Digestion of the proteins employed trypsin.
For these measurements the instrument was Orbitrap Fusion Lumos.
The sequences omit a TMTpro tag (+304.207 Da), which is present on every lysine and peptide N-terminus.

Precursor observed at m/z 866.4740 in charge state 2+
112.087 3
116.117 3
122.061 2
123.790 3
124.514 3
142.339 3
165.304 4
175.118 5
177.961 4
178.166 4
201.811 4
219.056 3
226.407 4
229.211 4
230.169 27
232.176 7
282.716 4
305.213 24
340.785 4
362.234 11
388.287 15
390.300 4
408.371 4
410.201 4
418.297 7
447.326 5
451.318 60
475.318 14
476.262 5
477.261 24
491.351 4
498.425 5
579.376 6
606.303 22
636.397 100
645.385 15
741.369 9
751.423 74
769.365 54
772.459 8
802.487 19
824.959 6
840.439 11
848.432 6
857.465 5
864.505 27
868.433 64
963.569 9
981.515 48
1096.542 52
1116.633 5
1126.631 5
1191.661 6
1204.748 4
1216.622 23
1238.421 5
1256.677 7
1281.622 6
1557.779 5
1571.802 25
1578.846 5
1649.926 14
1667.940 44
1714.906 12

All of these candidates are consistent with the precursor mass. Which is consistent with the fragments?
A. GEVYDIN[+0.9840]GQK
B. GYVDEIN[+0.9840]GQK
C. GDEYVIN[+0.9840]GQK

Candidate C: GDEYVIN[+0.9840]GQK.

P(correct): 99%
Assigned peaks: 305.213 cleaved tag; 362.234 b1; 451.318 y1; 477.261 b2; 579.376 y2; 606.303 b3; 636.397 y3; 741.369 a4; 751.423 y4; 769.365 b4; 840.439 a5; 857.465 precursor-H2O++; 864.505 y5; 868.433 b5; 963.569 y6; 981.515 b6; 1096.542 b7; 1126.631 y7; 1281.622 b9